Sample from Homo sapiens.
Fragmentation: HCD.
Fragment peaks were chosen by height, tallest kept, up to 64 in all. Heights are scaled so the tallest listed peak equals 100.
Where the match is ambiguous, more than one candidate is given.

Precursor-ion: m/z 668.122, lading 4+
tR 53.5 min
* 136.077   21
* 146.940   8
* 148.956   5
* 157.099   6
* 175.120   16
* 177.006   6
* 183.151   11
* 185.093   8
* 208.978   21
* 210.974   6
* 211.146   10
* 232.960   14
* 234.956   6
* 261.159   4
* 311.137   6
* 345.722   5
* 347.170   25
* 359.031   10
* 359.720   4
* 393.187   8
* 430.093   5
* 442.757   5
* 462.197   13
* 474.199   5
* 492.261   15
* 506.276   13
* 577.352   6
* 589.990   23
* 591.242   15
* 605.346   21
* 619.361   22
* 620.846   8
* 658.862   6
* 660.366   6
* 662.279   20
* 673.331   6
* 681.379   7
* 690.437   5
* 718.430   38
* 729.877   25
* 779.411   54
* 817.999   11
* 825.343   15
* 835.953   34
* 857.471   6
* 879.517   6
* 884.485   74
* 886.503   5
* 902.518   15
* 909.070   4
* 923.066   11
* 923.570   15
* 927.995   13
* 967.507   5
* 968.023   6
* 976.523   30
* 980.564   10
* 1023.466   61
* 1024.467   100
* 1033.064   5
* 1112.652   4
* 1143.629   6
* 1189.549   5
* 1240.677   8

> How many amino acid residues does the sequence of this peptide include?
It has 25 residues.

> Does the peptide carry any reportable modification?
No, none.

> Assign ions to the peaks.
Imm-Y 136.077 | internal PS-CO 157.099 | y1+ 175.120 | internal LP-CO 183.151 | internal PS 185.093 | internal LP 211.146 | y3+ 347.170 | b7++ 359.720 | b9-H2O++ 442.757 | y4+ 462.197 | b5+ 492.261 | internal PTGHI 506.276 | a6+ 577.352 | y16+++ 589.990 | y5+ 591.242 | b6+ 605.346 | internal PTGHIL 619.361 | y6+ 662.279 | y12++ 673.331 | a7+ 690.437 | b7+ 718.430 | y13++ 729.877 | y14++ 779.411 | b16++ 817.999 | y7+ 825.343 | y15++ 835.953 | y24+++ 857.471 | y16++ 884.485 | b9+ 902.518 | b18++ 923.066 | b18++ isotope 923.570 | y17++ 927.995 | y18++ 976.523 | y19++ 1033.064 | b11+ 1112.652 | y11+ 1189.549

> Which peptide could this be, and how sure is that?
- VPTGHILPSPLVLRPGPIYAEDGDR (confidence 0.99)